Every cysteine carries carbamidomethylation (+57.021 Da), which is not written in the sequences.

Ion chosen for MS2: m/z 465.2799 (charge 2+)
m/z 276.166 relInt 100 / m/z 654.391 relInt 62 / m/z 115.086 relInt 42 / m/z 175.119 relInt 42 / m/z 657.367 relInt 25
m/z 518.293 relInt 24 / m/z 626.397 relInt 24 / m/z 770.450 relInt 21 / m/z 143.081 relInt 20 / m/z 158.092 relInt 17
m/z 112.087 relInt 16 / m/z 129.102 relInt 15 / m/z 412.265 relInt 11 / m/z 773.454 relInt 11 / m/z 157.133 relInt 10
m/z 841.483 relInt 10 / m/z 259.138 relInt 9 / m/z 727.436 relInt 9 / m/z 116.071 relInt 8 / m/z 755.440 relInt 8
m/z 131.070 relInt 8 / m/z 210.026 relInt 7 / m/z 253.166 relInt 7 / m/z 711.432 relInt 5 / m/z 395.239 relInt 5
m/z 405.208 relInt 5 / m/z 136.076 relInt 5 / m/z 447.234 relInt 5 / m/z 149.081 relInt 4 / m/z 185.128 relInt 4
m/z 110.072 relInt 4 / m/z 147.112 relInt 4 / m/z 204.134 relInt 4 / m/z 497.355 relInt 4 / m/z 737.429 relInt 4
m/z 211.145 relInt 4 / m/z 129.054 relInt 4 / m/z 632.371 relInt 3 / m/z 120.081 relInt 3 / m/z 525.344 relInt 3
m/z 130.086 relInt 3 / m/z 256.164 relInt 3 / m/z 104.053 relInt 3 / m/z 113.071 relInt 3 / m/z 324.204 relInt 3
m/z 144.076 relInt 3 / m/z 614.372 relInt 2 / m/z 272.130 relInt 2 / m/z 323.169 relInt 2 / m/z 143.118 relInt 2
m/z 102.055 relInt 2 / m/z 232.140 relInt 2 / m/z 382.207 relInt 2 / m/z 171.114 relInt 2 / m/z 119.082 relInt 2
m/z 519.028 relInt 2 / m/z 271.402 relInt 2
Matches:
#1 AAIRLETR (high, 99%)
PTMs: none
Share of listed intensity explained: 76%
Bond coverage: 6 of 7
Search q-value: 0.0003
Observed mass: 928.545 Da
Order taken from the database: none
What each peak is: 276.166 y2, 654.391 b6, 115.086 a2, 175.119 y1, 657.367 y5-NH3, 518.293 y4, 626.397 a6, 770.450 y6-NH3, 143.081 b2, 158.092 y1-NH3, 112.087 imm(R-NH3), 412.265 b4, 157.133 internal AI-CO, 841.483 y7-NH3, 259.138 y2-NH3, 755.440 b7, 395.239 b4-NH3, 405.208 y3, 185.128 internal AI, 497.355 a5, 737.429 b7-H2O, 525.344 b5, 256.164 b3, 102.055 imm(E)

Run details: Cleavage enzyme: trypsin. Peptides were fragmented with HCD and the spectra were recorded on Q Exactive.